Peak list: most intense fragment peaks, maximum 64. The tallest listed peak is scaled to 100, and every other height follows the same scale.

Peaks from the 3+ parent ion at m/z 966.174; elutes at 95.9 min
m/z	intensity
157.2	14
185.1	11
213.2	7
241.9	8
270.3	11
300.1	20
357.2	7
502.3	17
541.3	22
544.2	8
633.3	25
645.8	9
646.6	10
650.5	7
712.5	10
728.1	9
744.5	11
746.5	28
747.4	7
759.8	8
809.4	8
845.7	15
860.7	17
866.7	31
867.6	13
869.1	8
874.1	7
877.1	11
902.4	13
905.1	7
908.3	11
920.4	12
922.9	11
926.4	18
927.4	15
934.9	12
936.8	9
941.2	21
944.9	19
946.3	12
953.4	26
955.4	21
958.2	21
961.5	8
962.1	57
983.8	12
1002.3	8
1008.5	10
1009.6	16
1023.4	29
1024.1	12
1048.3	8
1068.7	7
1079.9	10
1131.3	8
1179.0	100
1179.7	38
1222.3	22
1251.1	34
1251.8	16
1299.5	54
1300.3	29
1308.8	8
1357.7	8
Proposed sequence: LADPGSPTLIQDRDGAPALYVLMPMRV
Probability: 0.99
Could also be: none
PTMs: none
Calculated monoisotopic mass: 2895.4987 Da
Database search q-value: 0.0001
Observed mass: 2895.500 Da
Order taken from the database: L1-A2, P7-T8, I10-Q11, D12-L19, Y20-V21, P24-V27
Fragment assignments:
157.2	14	a2
185.1	11	b2
213.2	7	unknown
241.9	8	unknown
270.3	11	unknown
300.1	20	b3
357.2	7	unknown
502.3	17	y4
541.3	22	b6
544.2	8	unknown
633.3	25	y5
645.8	9	unknown
646.6	10	unknown
650.5	7	unknown
712.5	10	unknown
728.1	9	unknown
744.5	11	unknown
746.5	28	y6
747.4	7	y6 13C
759.8	8	unknown
809.4	8	unknown
845.7	15	unknown
860.7	17	unknown
866.7	31	y24(3+)
867.6	13	unknown
869.1	8	unknown
874.1	7	unknown
877.1	11	unknown
902.4	13	y16(2+)
905.1	7	y25(3+)
908.3	11	unknown
920.4	12	unknown
922.9	11	unknown
926.4	18	unknown
927.4	15	unknown
934.9	12	unknown
936.8	9	unknown
941.2	21	unknown
944.9	19	b19(2+)
946.3	12	unknown
953.4	26	unknown
955.4	21	unknown
958.2	21	unknown
961.5	8	unknown
962.1	57	unknown
983.8	12	unknown
1002.3	8	unknown
1008.5	10	y8
1009.6	16	unknown
1023.4	29	y18(2+)
1024.1	12	unknown
1048.3	8	unknown
1068.7	7	unknown
1079.9	10	y19(2+)
1131.3	8	unknown
1179.0	100	y21(2+)
1179.7	38	unknown
1222.3	22	y22(2+)
1251.1	34	y23(2+)
1251.8	16	unknown
1299.5	54	y24(2+)
1300.3	29	unknown
1308.8	8	unknown
1357.7	8	unknown

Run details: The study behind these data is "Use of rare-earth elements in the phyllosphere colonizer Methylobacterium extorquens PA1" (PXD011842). Biological source: Methylorubrum extorquens PA1. The sample: strain: PA1; material: bacterial cells; setting: in planta (Arabidopsis thaliana phyllosphere). The proteins were cleaved with trypsin. Instrument: Orbitrap Fusion, HCD. MS2 resolution: low (0.5 m/z tolerance).